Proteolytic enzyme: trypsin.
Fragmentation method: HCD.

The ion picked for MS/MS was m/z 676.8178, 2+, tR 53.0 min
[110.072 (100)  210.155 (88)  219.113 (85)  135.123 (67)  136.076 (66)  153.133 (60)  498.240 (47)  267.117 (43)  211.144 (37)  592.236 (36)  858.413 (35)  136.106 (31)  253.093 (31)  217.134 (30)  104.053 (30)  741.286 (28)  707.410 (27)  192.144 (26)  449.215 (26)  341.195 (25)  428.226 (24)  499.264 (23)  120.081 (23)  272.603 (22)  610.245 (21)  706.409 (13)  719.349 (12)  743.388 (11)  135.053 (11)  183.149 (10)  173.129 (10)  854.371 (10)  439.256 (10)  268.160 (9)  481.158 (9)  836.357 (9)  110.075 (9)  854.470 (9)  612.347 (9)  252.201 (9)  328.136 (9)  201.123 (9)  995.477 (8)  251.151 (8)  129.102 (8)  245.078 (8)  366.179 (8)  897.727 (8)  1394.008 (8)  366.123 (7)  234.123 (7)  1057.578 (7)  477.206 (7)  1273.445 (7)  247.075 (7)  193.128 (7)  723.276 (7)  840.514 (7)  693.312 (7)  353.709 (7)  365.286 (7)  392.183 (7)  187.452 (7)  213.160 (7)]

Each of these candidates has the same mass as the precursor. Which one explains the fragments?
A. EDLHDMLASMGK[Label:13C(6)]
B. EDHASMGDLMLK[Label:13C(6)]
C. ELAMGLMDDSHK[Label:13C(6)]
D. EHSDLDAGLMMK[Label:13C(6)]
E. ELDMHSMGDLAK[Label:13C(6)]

A. The number of matched b and y ions is 14 for A, 2 for B, 1 for C, 1 for D and 3 for E.

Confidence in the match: firm, 99%
Ion assignments: y1 at 153.133, y2 at 210.155, y3 at 341.195, y4 at 428.226, y5 at 499.264, y6 at 612.347, y7 at 743.388, y8 at 858.413, y9 at 995.477, y9++ at 498.240, b2 at 245.078, b5 at 610.245, b6 at 741.286, b7 at 854.371, y1-H2O at 135.123, y1-NH3 at 136.106, y2-H2O at 192.144, y2-NH3 at 193.128, b4-H2O at 477.206, b5-H2O at 592.236, b6-H2O at 723.276, b7-H2O at 836.357, internal-DM at 247.075, internal-LH at 251.151, internal-HD at 253.093, internal-DLH at 366.179, imm(M) at 104.053, imm(H) at 110.072